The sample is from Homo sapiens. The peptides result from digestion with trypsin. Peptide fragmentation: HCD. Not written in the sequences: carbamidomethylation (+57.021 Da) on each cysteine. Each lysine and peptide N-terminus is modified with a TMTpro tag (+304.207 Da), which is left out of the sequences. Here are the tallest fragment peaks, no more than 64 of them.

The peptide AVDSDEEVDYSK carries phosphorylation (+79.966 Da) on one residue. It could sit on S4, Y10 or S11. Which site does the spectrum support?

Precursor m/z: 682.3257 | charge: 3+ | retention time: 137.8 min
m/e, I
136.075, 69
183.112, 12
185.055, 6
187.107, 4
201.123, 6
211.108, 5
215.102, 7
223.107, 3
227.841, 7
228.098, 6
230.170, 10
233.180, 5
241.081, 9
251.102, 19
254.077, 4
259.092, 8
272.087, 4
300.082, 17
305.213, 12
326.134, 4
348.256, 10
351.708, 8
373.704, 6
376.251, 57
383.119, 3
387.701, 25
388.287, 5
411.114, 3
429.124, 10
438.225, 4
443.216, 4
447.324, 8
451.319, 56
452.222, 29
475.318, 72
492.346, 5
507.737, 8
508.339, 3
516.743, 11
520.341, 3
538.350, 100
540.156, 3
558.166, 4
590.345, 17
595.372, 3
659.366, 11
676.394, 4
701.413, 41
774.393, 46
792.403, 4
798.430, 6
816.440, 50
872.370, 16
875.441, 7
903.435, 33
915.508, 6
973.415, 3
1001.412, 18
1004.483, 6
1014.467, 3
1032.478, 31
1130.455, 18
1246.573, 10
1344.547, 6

The fragment evidence, y(3) at 701.413, y(4) at 816.440 and b(6) at 1001.412, agrees with S4 but not with Y10. The site that agrees with y(2) at 538.350, y(3) at 701.413 and y(4) at 816.440 is S4 and not S11. S4 bears the modification, and the peptide is AVDS(+79.97)DEEVDYSK.

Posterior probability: 99%
Matched peaks: immonium Y 136.075 | int VD-28 187.107 | int VD 215.102 | int YS-28 223.107 | int EE-18 241.081 | int YS 251.102 | int EE 259.092 | cleaved tag 305.213 | a(1) 348.256 | b(1) 376.251 | a(2) 447.324 | y(1) 451.319 | b(2) 475.318 | y(2)-18 520.341 | y(2) 538.350 | b(3) 590.345 | b(4)-98 659.366 | y(3) 701.413 | b(5)-98 774.393 | y(4)-18 798.430 | y(4) 816.440 | b(5) 872.370 | b(6)-98 903.435 | y(5) 915.508 | a(6) 973.415 | b(6) 1001.412 | b(7)-98 1032.478 | b(7) 1130.455 | b(9)-98 1246.573 | b(9) 1344.547